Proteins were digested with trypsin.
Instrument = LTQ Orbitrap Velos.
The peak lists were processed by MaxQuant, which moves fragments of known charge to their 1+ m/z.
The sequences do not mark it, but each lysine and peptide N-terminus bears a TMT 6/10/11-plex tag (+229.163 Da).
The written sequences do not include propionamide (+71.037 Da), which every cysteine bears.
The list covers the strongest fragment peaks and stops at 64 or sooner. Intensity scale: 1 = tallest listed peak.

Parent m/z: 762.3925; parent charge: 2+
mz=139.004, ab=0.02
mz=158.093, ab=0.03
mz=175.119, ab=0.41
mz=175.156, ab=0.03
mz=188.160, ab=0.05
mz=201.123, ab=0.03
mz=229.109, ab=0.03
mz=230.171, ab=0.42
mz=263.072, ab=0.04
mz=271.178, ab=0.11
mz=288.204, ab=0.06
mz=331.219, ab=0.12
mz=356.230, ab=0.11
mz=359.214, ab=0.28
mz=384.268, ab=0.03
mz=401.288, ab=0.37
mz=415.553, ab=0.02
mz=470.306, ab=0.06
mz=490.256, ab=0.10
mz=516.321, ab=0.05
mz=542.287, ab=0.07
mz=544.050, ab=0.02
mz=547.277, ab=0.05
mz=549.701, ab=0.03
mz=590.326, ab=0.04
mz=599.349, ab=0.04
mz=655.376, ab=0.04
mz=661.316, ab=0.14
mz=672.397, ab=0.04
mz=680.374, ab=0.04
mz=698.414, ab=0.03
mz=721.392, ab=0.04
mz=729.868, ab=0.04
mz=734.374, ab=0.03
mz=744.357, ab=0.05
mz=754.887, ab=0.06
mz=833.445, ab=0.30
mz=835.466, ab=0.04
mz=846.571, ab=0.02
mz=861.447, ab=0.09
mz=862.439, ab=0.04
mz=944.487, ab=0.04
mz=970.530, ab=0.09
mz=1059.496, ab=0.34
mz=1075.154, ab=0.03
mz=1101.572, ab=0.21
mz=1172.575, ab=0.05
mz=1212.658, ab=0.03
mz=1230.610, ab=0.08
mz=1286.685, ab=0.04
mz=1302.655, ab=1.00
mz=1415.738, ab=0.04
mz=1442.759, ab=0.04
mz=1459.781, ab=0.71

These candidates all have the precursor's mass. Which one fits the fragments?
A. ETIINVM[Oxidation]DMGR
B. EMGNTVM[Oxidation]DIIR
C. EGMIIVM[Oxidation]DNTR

It's B: EMGNTVM[Oxidation]DIIR.

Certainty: almost certain
Fragment assignments: 175.119 y1, 288.204 y2, 401.288 y3, 516.321 y4, 359.214 b1, 490.256 b2, 547.277 b3, 661.316 b4, 861.447 b6, 158.093 y1-17, 271.178 y2-17, 384.268 y3-17, 970.530 y9-64, 1101.572 y10-64, 744.357 b5-18, 1059.496 b8-64, 331.219 a1, 833.445 a6, 230.171 tag ion